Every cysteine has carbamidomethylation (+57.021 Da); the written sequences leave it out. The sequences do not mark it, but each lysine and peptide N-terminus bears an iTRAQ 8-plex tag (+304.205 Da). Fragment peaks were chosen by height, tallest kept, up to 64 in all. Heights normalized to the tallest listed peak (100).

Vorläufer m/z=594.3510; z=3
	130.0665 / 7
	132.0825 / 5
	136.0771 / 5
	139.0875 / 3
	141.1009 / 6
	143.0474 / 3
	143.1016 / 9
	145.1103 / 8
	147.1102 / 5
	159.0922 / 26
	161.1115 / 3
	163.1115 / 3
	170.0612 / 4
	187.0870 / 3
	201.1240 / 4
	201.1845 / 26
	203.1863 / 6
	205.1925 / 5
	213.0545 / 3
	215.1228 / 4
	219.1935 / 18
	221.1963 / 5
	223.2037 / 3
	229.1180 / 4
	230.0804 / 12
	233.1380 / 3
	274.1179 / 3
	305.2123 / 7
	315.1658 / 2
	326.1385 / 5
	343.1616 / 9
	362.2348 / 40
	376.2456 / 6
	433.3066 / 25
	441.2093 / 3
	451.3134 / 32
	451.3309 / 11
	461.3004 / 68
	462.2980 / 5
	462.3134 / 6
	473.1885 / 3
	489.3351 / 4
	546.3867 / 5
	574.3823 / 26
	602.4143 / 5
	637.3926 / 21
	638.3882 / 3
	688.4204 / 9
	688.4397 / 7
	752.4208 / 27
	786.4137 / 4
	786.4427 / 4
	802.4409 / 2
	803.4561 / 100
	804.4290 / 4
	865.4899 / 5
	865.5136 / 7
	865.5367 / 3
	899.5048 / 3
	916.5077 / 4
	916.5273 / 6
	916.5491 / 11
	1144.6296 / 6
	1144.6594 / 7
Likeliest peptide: GVINDILDWK
Est. probability: 99%
PTMs: only the fixed ones | Monoisotopic mass: 1780.0344 Da | Error: -1.8 ppm | Intensity explained: 64% | Cleavages seen: 9 of 9 | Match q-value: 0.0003 | Protein match: Acetyl-CoA carboxylase 1 (Acaca, Q5SWU9) | Species: Mus musculus
Annotated peaks: b5 803.4561, b2 461.3004, b1 362.2348, y1 451.3134, y3 752.4208, b3 574.3823, immonium W 159.0922, a2 433.3066, y2 637.3926, b6 916.5491, internal IND 343.1616, b4 688.4204, intact tag 305.2123, y4 865.5136, b8 1144.6594, a3 546.3867, internal DI 229.1180, b5-NH3 786.4427, internal DI-CO 201.1240, b6-NH3 899.5048

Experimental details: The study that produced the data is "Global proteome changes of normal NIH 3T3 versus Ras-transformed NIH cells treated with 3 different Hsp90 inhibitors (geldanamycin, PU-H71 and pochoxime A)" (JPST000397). Sample source (organism): Mus musculus. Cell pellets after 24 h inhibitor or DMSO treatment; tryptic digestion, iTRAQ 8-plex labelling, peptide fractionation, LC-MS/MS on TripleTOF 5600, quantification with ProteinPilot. Recorded for this sample: material: cultured fibroblast cells; time: 24 h treatment; medium: DMEM with 10% fetal bovine serum; mixed in run: normal NIH-3T3 and Ras-transformed NIH-3T3 cells treated with vehicle (DMSO), geldanamycin, PU-H71 or pochoxime A. Cleavage enzyme: trypsin. MS instrument: TripleTOF 5600.